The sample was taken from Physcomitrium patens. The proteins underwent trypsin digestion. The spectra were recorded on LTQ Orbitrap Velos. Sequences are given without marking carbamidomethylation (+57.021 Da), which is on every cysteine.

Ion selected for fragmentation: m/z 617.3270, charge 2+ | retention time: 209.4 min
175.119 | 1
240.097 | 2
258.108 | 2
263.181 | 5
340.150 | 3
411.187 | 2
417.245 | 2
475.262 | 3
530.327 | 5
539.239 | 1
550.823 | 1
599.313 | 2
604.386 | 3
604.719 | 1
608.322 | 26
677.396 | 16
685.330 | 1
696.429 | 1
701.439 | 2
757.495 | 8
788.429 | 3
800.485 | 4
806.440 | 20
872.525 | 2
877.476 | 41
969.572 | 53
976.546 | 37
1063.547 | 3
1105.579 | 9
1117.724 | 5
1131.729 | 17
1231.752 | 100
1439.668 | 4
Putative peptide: QEVAEFILER - confident
Order taken from the database: L8-E9
Explained peaks: 877.48 y7+; 976.55 y8+; 608.32 precursor-H2O++; 806.44 y6+; 677.40 y5+; 1105.58 y9+; 530.33 y4+; 788.43 y6-H2O+; 340.15 b3-NH3+; 417.25 y3+; 240.10 b2-H2O+; 411.19 b4-NH3+; 258.11 b2+; 175.12 y1+; 539.24 b5-H2O+